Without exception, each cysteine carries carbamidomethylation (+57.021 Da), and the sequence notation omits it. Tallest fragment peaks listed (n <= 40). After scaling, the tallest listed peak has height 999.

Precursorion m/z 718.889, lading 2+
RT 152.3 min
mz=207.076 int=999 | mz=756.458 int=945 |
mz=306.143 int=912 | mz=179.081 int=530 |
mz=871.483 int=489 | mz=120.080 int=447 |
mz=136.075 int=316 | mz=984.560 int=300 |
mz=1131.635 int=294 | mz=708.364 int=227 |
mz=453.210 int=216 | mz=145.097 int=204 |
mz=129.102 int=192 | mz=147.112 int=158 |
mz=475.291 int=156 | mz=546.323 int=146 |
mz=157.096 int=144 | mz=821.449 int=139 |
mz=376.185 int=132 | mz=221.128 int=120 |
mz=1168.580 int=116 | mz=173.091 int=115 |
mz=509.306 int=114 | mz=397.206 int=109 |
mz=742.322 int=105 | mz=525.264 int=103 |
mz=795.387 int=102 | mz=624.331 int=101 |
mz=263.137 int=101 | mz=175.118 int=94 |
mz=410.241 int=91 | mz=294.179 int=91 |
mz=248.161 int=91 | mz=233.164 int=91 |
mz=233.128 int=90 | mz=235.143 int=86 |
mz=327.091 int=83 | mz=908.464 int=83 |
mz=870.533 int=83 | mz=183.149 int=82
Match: [Carbamyl]-YVFLDPLAGAVTK [high, 99%]
Modified residues: carbamylation on the N-terminus | Calculated monoisotopic mass: 1435.7711 Da | Cleavages seen: 8 of 12
Fragment ions: {"120.080": "imm. F", "129.102": "y1-H2O", "136.075": "imm. Y", "147.112": "y1", "179.081": "a1", "207.076": "b1", "248.161": "y2", "306.143": "b2", "376.185": "internal FLD", "397.206": "internal DPLA", "410.241": "internal PLAGA", "453.210": "b3", "509.306": "internal PLAGAV", "546.323": "y6", "756.458": "y8", "871.483": "y9", "984.560": "y10", "1131.635": "y11"}

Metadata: The sample derives from Homo sapiens. Sample details: run type: fraction series; strain: HEK293; material: cells; dose: 1 mg peptide; fraction: 01. The protein sample was treated with trypsin for digestion. Fragmentation = HCD.